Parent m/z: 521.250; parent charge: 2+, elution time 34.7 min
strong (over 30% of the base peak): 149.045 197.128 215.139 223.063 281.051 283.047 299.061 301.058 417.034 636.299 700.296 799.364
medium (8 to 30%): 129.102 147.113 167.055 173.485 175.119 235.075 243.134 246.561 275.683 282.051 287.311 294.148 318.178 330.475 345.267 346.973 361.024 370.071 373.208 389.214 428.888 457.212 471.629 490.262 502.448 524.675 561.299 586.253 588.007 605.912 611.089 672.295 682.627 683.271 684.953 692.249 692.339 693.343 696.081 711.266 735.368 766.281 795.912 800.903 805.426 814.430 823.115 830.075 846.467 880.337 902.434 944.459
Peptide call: EIVNEYM[Oxidation]K
How sure: 0.99
Chemical formula: C45H72N10O16S; Theoretical neutral mass: 1040.4848 Da; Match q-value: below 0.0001; Protein match: 5'-nucleotidase (CHLRE_03g180450v5, A0A2K3DXP6); Organism: Chlamydomonas reinhardtii; Measured neutral mass: 1040.485 Da; Residues whose order the peaks leave open: E1-I2
Matched peaks:
mz,ion
129.102,y_1-H2O
147.113,y_1
215.139,a_2
243.134,b_2
294.148,y_2
457.212,y_3
586.253,y_4
636.299,y_5-CH4SO
683.271,y_5-NH3
700.296,y_5
735.368,y_6-CH4SO
799.364,y_6

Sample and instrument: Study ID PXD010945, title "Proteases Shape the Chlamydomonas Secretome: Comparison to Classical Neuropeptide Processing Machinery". Sample source (organism): Chlamydomonas reinhardtii. Protease: trypsin. MS used: Orbitrap Fusion.